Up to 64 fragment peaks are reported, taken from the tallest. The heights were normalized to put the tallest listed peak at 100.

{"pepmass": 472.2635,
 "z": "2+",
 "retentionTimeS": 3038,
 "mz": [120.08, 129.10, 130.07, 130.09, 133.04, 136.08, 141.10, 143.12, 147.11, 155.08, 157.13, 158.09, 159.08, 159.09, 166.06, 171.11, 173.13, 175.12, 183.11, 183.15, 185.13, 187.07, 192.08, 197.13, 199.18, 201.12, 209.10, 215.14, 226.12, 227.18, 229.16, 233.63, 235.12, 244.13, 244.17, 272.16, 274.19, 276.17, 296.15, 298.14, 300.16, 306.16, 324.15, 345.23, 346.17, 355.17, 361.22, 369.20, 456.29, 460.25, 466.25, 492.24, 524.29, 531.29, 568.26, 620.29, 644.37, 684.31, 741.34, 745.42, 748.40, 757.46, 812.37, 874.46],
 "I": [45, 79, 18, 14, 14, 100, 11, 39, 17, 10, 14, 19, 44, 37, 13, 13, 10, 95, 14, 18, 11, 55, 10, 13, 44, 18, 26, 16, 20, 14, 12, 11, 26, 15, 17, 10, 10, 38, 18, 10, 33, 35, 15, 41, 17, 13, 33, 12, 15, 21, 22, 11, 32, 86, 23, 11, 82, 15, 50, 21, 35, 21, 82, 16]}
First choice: DAILADAVR 0.99
Modified residues: none
Chemical formula: C40H70N12O14
Error: -1.1 ppm
Cleavages seen: 7 of 8
Observed mass: 942.512 Da
Order not fixed by the main ion series: D1-A2
Ion assignments:
- y1, 175.12
- y2, 274.19
- y3, 345.23
- y4, 460.25
- y5, 531.29
- y6, 644.37
- y7, 757.46
- b2, 187.07
- b3, 300.16
- y1-NH3, 158.09
- a2, 159.08
- a3, 272.16

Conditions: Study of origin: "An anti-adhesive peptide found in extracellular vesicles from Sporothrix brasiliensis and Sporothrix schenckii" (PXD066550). Sample from Sporothrix sp. Protease used: trypsin. Instrument: Orbitrap Exploris 480 (fragmentation by HCD).